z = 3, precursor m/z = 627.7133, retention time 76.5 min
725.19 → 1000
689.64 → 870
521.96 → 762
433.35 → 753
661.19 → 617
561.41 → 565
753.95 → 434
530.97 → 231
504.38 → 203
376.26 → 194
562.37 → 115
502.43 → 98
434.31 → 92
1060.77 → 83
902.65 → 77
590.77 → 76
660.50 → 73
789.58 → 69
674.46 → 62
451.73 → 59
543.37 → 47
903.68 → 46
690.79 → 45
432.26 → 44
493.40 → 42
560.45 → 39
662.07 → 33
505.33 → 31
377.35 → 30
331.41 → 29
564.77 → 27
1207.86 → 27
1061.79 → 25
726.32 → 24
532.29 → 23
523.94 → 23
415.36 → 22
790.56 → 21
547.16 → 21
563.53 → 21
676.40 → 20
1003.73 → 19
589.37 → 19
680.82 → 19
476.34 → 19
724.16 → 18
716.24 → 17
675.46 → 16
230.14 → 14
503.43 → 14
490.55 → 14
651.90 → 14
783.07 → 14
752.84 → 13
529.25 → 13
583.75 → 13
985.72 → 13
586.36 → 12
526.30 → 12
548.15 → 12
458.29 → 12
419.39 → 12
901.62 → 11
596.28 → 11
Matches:
* (tmt)-TPFTIITGFLGAGK(tmt) (confidence 99%)
Formula: C84[13C]8H147N17[15N]2O22; Precursor error: +0.2 ppm; Bonds covered: 10 of 13; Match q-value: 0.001
Peak assignments: 725.19 is b12²⁺, 689.64 is b11²⁺, 521.96 is b8-H2O²⁺, 433.35 is y2, 661.19 is b10²⁺, 561.41 is y4, 530.97 is b8²⁺, 504.38 is y3, 376.26 is y1, 562.37 is y4 iso1, 502.43 is b7²⁺, 434.31 is y2 iso1, 1060.77 is b8, 902.65 is b6, 789.58 is b5, 674.46 is y5, 543.37 is y4-H2O, 903.68 is b6 iso1, 493.40 is b7-H2O²⁺, 505.33 is y3 iso1, 377.35 is y1 iso1, 331.41 is b1, 1207.86 is b9, 1061.79 is b8 iso1, 415.36 is y2-H2O, 790.56 is b5 iso1, 547.16 is y9²⁺, 675.46 is y5 iso1

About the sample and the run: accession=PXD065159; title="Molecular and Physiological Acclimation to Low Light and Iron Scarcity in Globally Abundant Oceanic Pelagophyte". This one is from Pelagomonas calceolata. Cell pellets lysed, proteins reduced, alkylated, trypsin digested, C18 desalted, TMT10plex labelled with pooled reference channels, five sets fractionated by high-pH C18 and analysed on an LTQ Orbitrap Velos. Sample details: strain: CCMP1756; material: cells; medium: Aquil synthetic seawater; mixed conditions: iron replete, deplete and resupply at high and low light, day and night, plus pooled reference; fraction: 10. The peptides come from proteins digested with trypsin. The peptide ions were fragmented by CID; the mass spectrometer was LTQ Orbitrap Velos. Fragment masses are of low resolution, good to about 0.5 m/z.